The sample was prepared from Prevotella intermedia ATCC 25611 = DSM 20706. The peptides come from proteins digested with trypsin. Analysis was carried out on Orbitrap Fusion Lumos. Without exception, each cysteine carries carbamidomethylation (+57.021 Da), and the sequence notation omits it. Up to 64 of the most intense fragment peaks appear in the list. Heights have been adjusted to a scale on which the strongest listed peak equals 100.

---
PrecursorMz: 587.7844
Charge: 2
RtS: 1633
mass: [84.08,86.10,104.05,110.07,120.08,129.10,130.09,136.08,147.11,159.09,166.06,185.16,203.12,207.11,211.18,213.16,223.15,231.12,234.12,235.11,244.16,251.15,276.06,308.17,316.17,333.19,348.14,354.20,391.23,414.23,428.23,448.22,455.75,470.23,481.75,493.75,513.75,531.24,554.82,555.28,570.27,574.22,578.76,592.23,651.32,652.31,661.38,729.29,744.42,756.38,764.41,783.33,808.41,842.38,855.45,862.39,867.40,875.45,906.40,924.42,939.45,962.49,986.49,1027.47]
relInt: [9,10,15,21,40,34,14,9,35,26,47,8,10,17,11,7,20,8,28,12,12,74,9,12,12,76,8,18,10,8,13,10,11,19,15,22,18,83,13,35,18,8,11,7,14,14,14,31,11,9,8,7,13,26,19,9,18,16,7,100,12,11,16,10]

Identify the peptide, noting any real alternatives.
IHGSQGFDWK
P(correct): 0.99

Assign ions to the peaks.
924.42 → y8
531.24 → y9++
333.19 → y2
251.15 → b2
120.08 → imm. F
147.11 → y1
129.10 → y1-H2O
842.38 → b8
159.09 → imm. W
110.07 → imm. H
223.15 → a2
867.40 → y7
130.09 → y1-NH3
652.31 → y5
316.17 → y2-NH3
308.17 → b3
86.10 → imm. L/I
448.22 → y3
84.08 → imm. K-NH3
906.40 → y8-H2O
Apparently also in the isolation window: FSMM(+15.99)NRPFK (2+), giving b2 235.11, y3 391.23, y5 661.38, y6 808.41, y7 939.45